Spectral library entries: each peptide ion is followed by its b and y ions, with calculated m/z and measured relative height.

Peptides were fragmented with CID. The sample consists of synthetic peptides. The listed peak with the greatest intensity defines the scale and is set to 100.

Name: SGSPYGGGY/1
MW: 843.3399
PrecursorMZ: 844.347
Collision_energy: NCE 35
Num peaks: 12
239.103 1 y2
296.124 1 y3
329.146 1 b4
353.146 2 y4
492.209 7 b5
516.209 2 y5
549.230 6 b6
606.252 6 b7
613.262 100 y6
663.273 9 b8
700.294 17 y7
757.315 1 y8

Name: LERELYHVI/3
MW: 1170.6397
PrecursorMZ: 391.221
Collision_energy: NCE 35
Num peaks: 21
132.102 8 y1
200.121 1 b3++
231.170 6 y2
243.134 6 b2
264.642 4 b4++
266.150 1 y4++
321.184 6 b5++
368.229 15 y3
387.213 1 y6++
399.235 1 b3
465.264 48 y7++
471.246 62 b7++
520.780 67 b8++
528.278 5 b4
529.785 100 y8++
531.293 21 y4
641.362 1 b5
644.377 2 y5
773.419 1 y6
804.425 1 b6
941.484 1 b7

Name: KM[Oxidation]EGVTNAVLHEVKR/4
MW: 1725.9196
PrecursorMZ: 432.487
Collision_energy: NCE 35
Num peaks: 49
138.572 1 b2++
152.111 1 y2++
175.119 4 y1
201.645 3 y3++
203.094 1 b3++
223.466 1 y5+++
231.604 2 b4++
261.161 1 y6+++
266.166 1 y4++
276.138 1 b2
281.139 3 b5++
294.184 5 y7+++
303.214 2 y2
317.863 10 y8+++
331.663 23 b6++
334.696 14 y5++
355.877 15 y9+++
388.684 4 b7++
389.560 56 y10+++
391.238 64 y6++
399.541 1 b11+++
402.282 5 y3
405.180 9 b3
424.203 66 b8++
440.772 32 y7++
441.589 17 y12+++
442.555 5 b12+++
462.202 13 b4
473.737 2 b9++
475.578 1 b13+++
476.290 40 y8++
518.277 9 b14+++
530.279 1 b10++
531.325 5 y4
533.312 100 y9++
533.615 100 y14+++
561.270 47 b5
583.836 40 y10++
633.370 1 y11++
662.318 11 b6
663.330 5 b12++
668.384 2 y5
776.361 5 b7
781.468 1 y6
847.398 3 b8
880.536 1 y7
946.466 1 b9
951.573 1 y8
1059.550 1 b10

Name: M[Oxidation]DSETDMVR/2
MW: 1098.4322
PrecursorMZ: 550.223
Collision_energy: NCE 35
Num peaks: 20
175.119 14 y1
260.631 1 y4++
263.070 64 b2
274.187 24 y2
311.155 1 y5++
350.102 17 b3
375.676 1 y6++
405.228 35 y3
419.192 4 y7++
476.706 1 y8++
479.144 19 b4
520.255 43 y4
580.192 7 b5
621.302 85 y5
695.219 14 b6
750.345 69 y6
826.259 7 b7
837.377 100 y7
925.328 16 b8
952.404 16 y8